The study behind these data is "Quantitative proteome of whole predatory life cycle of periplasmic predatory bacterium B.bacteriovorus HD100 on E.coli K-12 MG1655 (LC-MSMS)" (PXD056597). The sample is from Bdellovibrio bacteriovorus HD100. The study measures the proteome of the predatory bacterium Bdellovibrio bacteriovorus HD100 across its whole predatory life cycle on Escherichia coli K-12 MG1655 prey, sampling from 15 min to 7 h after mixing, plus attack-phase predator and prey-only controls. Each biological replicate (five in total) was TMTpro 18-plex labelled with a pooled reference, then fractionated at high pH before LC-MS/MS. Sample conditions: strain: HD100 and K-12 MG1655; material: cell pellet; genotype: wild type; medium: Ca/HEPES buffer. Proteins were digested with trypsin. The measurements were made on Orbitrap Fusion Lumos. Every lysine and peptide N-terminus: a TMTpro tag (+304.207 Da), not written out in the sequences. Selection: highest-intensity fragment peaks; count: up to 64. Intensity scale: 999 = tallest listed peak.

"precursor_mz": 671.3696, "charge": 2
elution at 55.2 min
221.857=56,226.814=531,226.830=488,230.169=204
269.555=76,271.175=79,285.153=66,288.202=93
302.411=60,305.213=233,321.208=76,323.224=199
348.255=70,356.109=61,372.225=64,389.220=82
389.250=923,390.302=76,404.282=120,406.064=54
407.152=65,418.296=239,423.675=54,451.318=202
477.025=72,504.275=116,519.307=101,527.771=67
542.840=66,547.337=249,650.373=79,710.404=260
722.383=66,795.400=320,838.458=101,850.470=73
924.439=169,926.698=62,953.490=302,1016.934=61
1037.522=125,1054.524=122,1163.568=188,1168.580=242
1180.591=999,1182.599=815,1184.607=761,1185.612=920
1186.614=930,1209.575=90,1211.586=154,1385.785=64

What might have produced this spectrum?
LEYQDTLR [0.99]

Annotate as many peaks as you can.
389.250 y3; 795.400 y6; 953.490 b5; 710.404 b3; 547.337 b2; 418.296 b1; 305.213 whole tag; 924.439 y7; 1037.522 b6-NH3; 1054.524 b6; 504.275 y4; 838.458 b4; 288.202 y2; 271.175 y2-NH3; 390.302 a1; 407.152 int(YQD); 372.225 y3-NH3

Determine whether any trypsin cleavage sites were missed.
None were missed.

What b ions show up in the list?
b1, b2, b3, b4, b5 and b6.